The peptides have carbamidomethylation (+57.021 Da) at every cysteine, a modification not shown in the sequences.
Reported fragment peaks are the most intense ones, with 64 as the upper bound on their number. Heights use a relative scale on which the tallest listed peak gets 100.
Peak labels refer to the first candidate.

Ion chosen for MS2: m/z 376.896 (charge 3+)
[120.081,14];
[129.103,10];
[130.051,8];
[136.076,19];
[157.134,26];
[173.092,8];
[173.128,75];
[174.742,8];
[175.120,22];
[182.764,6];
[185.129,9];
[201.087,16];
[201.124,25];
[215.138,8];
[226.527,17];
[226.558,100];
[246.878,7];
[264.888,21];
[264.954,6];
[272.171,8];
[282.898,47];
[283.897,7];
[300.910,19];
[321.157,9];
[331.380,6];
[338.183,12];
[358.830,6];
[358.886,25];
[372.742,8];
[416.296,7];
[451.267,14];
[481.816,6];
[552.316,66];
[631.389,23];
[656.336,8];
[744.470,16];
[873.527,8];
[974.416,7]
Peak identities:
157.134: a2
175.120: y1
185.129: b2
372.742: y6^2
416.296: y3
631.389: y5
744.470: y6
873.527: y7
Sequence: ALAEISQLKR [0.99]
Mods: none; Intensity explained: 17%; Bonds covered: 6 of 9; Observed mass: 1127.666 Da; Order not fixed by the main ion series: A1-L2, S6-Q7, L8-K9

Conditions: The biological source of the sample is Fomitopsis pinicola. Digestion: trypsin. Mass spectrometer used: Orbitrap Exploris 480.